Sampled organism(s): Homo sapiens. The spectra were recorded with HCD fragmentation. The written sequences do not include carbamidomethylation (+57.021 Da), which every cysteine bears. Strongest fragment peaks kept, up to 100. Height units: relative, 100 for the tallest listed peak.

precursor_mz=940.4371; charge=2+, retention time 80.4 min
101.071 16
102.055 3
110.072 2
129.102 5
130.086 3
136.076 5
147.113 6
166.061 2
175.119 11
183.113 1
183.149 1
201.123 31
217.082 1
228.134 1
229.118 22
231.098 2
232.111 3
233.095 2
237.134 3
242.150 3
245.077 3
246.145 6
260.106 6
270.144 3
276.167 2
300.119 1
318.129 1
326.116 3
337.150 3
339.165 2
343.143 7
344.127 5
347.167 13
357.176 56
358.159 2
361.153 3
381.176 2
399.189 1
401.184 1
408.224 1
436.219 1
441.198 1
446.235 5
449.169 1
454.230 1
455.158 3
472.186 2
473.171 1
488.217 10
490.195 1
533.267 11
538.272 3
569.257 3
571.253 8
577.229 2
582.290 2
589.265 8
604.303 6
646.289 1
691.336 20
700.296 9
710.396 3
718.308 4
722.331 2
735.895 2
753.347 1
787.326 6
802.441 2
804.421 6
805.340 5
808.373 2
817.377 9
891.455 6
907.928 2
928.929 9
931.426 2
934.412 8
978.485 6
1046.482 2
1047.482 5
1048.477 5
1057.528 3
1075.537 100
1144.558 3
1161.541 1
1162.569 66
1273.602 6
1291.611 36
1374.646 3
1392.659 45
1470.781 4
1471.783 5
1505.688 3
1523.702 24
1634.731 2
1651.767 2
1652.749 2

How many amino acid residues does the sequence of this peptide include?
A total of 18 residues.

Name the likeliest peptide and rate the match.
{"DIQMTQ[+0.9840]SPSSLSASVGDR": "confident"}

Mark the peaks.
101.071 -> imm. Q, 175.119 -> y1+, 201.123 -> a2+, 217.082 -> int. Q[+0.9840]S, 229.118 -> b2+, 231.098 -> int. TQ[+0.9840], 232.111 -> int. QM-CO, 233.095 -> int. MT, 242.150 -> int. IQ, 260.106 -> int. QM, 300.119 -> int. TQ[+0.9840]S-H2O, 318.129 -> int. TQ[+0.9840]S, 339.165 -> b3-H2O+, 343.143 -> int. QMT-H2O, 347.167 -> y3+, 357.176 -> b3+, 361.153 -> int. QMT, 446.235 -> y4+, 449.169 -> int. MTQ[+0.9840]S, 488.217 -> b4+, 490.195 -> int. QMTQ[+0.9840], 533.267 -> y5+, 538.272 -> y11++, 571.253 -> b5-H2O+, 589.265 -> b5+, 604.303 -> y6+, 691.336 -> y7+, 700.296 -> b6-H2O+, 718.308 -> b6+, 753.347 -> y15-H2O++, 787.326 -> b7-H2O+, 804.421 -> y8+, 805.340 -> b7+, 817.377 -> y16-H2O++, 891.455 -> y9+, 931.426 -> precursor-H2O++, 978.485 -> y10+, 1057.528 -> y11-H2O+, 1075.537 -> y11+, 1144.558 -> y12-H2O+, 1162.569 -> y12+, 1273.602 -> y13-H2O+, 1291.611 -> y13+, 1374.646 -> y14-H2O+, 1392.659 -> y14+, 1505.688 -> y15-H2O+, 1523.702 -> y15+, 1634.731 -> y16-NH3+, 1651.767 -> y16+

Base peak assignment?
The ion y11+ gives the peak at m/z 1075.537; it corresponds to the last 11 residues (PSSLSASVGDR), charge 1+.